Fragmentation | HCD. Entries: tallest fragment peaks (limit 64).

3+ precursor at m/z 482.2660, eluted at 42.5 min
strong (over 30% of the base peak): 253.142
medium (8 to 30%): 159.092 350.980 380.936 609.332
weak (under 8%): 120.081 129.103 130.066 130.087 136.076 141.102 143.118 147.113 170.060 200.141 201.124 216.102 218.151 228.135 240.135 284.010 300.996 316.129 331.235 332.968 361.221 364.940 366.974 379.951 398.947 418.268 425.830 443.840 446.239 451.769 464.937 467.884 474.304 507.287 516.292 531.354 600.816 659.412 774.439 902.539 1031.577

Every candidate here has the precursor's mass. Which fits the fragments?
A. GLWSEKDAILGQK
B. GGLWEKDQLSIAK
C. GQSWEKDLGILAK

B. Matched b and y fragment ions: 1 for A, 13 for B and 3 for C.

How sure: almost certain, 99%
Peak identities: 147.113 y_1+, 218.151 y_2+, 331.235 y_3+, 418.268 y_4+, 531.354 y_5+, 659.412 y_6+, 774.439 y_7+, 902.539 y_8+, 451.769 y_8++, 1031.577 y_9+, 516.292 y_9++, 609.332 y_10++, 228.135 b_3+, 129.103 y_1-H2O+, 130.087 y_1-NH3+, 201.124 y_2-NH3+, 507.287 y_9-H2O++, 600.816 y_10-NH3++, 200.141 a_3+, 159.092 immonium W